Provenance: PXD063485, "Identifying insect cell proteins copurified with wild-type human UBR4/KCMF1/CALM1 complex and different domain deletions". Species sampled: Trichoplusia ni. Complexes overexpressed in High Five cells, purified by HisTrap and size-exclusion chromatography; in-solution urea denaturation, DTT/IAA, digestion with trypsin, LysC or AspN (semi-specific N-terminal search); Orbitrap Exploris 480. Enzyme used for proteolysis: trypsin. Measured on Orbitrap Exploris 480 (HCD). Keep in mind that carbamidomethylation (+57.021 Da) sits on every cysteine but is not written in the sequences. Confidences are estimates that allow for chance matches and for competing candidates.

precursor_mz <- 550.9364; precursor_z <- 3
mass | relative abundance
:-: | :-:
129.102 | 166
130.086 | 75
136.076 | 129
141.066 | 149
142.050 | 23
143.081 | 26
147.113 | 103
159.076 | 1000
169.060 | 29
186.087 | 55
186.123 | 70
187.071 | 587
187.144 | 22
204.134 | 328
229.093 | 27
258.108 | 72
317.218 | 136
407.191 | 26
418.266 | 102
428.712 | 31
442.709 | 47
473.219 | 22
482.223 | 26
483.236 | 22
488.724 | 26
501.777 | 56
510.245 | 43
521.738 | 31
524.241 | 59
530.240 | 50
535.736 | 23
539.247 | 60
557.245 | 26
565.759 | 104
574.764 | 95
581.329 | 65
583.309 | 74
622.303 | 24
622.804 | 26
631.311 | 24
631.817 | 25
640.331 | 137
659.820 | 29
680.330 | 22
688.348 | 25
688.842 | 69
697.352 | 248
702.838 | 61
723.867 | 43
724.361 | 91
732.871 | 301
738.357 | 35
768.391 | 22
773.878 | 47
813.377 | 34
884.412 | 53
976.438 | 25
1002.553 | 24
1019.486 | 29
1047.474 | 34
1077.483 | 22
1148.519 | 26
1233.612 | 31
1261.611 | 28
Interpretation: DAANNYARGHYTIGK (0.99)
Modified residues: none | Formula: C71H107N23O23 | Theoretical neutral mass: 1649.7910 Da | Error: -2.2 ppm | Explained intensity: 74% | Bonds covered: 11 of 14 | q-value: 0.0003 | Precursor neutral mass: 1649.787 Da | Residues whose order the peaks leave open: A7-H10
Fragment annotation:
* 159.076 = a2
* 187.071 = b2
* 204.134 = y2
* 732.871 = y13^2
* 697.352 = y12^2
* 129.102 = y1-H2O
* 640.331 = y11^2
* 317.218 = y3
* 136.076 = imm Y
* 147.113 = y1
* 418.266 = y4
* 724.361 = y13-NH3^2
* 130.086 = y1-NH3
* 583.309 = y10^2
* 258.108 = b3
* 186.123 = y2-H2O
* 688.842 = y12-NH3^2
* 581.329 = y5
* 501.777 = y9^2
* 186.087 = int AN
* 723.867 = y13-H2O^2
* 169.060 = b2-H2O
* 229.093 = int NN
* 143.081 = int AA
* 688.348 = y12-H2O^2
* 631.817 = y11-NH3^2
* 1002.553 = y9
* 535.736 = b10^2
* 768.391 = y14^2